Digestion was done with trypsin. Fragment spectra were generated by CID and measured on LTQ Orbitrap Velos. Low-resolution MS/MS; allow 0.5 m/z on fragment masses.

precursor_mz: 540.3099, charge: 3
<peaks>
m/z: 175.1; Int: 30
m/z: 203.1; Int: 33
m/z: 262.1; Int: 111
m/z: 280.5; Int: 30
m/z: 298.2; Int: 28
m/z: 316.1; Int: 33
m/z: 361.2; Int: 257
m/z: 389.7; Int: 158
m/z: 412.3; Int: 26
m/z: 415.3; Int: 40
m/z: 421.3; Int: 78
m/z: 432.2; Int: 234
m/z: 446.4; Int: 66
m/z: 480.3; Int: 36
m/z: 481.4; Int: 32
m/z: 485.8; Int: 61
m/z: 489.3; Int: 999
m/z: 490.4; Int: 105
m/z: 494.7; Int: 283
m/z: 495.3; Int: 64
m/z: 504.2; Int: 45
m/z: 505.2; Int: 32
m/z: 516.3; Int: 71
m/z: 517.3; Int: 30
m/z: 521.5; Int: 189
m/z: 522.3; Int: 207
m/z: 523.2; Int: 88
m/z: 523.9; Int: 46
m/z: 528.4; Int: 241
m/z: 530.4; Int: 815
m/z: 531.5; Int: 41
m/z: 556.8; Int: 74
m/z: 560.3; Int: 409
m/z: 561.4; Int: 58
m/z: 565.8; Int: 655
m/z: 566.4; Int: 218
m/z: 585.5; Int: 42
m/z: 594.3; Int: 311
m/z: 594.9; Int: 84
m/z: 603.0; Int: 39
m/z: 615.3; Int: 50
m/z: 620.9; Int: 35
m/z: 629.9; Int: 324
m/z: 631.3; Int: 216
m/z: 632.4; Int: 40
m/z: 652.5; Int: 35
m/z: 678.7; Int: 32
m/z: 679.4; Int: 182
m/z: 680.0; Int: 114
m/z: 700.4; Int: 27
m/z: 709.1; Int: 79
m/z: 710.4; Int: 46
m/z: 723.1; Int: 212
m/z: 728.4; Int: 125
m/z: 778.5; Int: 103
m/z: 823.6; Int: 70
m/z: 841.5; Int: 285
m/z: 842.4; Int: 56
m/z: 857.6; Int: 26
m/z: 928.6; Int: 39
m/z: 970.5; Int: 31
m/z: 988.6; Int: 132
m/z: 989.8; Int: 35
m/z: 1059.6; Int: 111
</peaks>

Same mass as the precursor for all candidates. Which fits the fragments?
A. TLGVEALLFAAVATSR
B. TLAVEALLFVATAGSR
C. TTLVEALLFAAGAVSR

Final answer: C, TTLVEALLFAAGAVSR.

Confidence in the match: confident, 99%
Fragment ions:
mz,ion
489.3,y5
530.4,b10^2+
565.8,b11^2+
560.3,y6
629.9,b13^2+
594.3,b12^2+
841.5,b8
361.2,y3
432.2,y4
631.3,y7
723.1,b15^2+
521.5,b10-H2O^2+
679.4,b14^2+
389.7,y8^2+
988.6,b9
728.4,b7
262.1,y2
1059.6,b10
490.4,y5 M+1
778.5,y8
709.1,y14^2+
421.3,b8^2+
556.8,b11-H2O^2+
516.3,a5
446.4,y9^2+
485.8,b9-H2O^2+
561.4,y6 M+1
842.4,b8 M+1
615.3,b6
710.4,b7-H2O
632.4,y7 M+1
603.0,y12^2+
652.5,y13^2+
620.9,b13-H2O^2+
989.8,b9 M+1
203.1,b2
970.5,b9-H2O
298.2,b3-H2O
412.3,b8-H2O^2+